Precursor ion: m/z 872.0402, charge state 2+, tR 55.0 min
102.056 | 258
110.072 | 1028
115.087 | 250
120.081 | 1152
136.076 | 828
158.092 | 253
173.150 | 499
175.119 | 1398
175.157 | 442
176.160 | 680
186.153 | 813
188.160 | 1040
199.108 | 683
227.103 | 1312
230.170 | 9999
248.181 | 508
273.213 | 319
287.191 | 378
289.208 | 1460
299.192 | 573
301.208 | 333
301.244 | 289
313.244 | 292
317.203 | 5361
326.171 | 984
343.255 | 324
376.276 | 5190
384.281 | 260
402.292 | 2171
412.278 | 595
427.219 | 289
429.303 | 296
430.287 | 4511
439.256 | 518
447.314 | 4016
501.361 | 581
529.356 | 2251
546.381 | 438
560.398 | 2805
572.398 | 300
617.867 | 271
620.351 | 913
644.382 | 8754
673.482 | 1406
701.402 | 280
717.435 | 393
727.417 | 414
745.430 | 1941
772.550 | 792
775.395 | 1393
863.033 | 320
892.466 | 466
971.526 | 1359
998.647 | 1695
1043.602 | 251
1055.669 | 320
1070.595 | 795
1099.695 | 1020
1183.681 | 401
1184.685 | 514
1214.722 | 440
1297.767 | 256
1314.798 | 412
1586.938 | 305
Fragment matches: y1 at 376.28, y2 at 447.31, y3 at 560.40, y4 at 673.48, y5 at 772.55, y7 at 998.65, y8 at 1099.70, y9 at 1214.72, b1 at 317.20, b2 at 430.29, b3 at 529.36, b4 at 644.38, b5 at 745.43, b7 at 971.53, b8 at 1070.60, b9 at 1183.68, y2-H2O at 429.30, b2-H2O at 412.28, b5-H2O at 727.42, a1 at 289.21, a2 at 402.29, a3 at 501.36, a5 at 717.44, precursor-H2O(2+) at 863.03, internal TP at 199.11, internal PE at 227.10, internal PEV at 326.17, internal TPEV at 427.22, internal PEVI at 439.26, imm E at 102.06, tag ion at 230.17, b9 isotope at 1184.69
ID: (tmt)-SIVDTPEVILAK(tmt)
Posterior probability: 0.99
Next best: -
PTMs: a TMT 6/10/11-plex tag on the N-terminus and a TMT 6/10/11-plex tag on K12
Elemental formula: C74[13C]8H141N15[15N]2O23
Theoretical neutral mass: 1742.0595 Da
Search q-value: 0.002
Source protein: Nebulin (Neb, A0A571BF58)
Residues the ladder does not order: P6-E7

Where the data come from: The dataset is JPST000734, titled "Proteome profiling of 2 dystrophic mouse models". Sample species: Mus musculus. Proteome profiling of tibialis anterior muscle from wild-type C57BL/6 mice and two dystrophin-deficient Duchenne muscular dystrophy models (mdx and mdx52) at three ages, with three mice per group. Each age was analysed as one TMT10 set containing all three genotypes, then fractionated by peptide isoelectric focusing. The sample: strain: C57BL/6 background; material: tibialis anterior muscle; health: mixed: healthy and Duchenne muscular dystrophy models; time: 16 weeks of age; multiplexed genotypes: wild type, mdx, mdx52 (3 mice each); fraction: IEF fraction 39. The protein sample was treated with trypsin for digestion. Mass spectrometer Q Exactive, fragmentation HCD.